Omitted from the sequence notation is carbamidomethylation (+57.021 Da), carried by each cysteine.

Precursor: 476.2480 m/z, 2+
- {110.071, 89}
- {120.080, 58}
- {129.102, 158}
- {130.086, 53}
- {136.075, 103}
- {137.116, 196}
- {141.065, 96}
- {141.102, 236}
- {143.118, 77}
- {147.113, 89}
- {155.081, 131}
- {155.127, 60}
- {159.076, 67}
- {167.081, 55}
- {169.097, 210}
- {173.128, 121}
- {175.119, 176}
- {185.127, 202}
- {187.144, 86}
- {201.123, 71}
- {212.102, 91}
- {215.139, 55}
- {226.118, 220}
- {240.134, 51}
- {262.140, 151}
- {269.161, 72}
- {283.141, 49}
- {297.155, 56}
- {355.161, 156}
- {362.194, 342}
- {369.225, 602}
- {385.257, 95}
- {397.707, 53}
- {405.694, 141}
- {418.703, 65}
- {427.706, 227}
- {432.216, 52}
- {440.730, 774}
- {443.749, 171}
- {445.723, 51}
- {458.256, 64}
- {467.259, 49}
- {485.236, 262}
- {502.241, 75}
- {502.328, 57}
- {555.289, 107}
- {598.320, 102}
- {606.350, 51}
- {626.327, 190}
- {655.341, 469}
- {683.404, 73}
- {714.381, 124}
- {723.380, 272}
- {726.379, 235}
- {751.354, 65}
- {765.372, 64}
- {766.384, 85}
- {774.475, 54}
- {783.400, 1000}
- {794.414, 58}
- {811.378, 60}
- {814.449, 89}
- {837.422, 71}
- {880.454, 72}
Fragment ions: 185.127 = y1 | 485.236 = y4 | 598.320 = y5 | 655.341 = y6 | 726.379 = y7 | 783.400 = y8 | 880.454 = y9 | 440.730 = y9++ | 169.097 = b2 | 226.118 = b3 | 297.155 = b4 | 467.259 = b6 | 432.216 = y9-NH3++ | 141.102 = a2 | 269.161 = a4 | 155.081 = int(PG) | 283.141 = int(PGAG)
Best hit: APGAGLGQDR(+10)
Estimated confidence: 0.99
Elemental formula: C32[13C]6H64N10[15N]4O14 | Precursor error: +0.6 ppm | Explained intensity: 44% | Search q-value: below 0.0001 | Species: Homo sapiens

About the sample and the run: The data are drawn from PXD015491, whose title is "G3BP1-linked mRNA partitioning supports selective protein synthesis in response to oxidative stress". The sample was taken from Homo sapiens. Recorded for this sample: strain: PC-3; material: cells; extract: streptavidin pull-down of APEX-biotinylated proteins; silac mix: light empty-vector APEX control and heavy APEX-G3BP1. Cleavage enzyme: trypsin. Acquired on Orbitrap Fusion Lumos with HCD.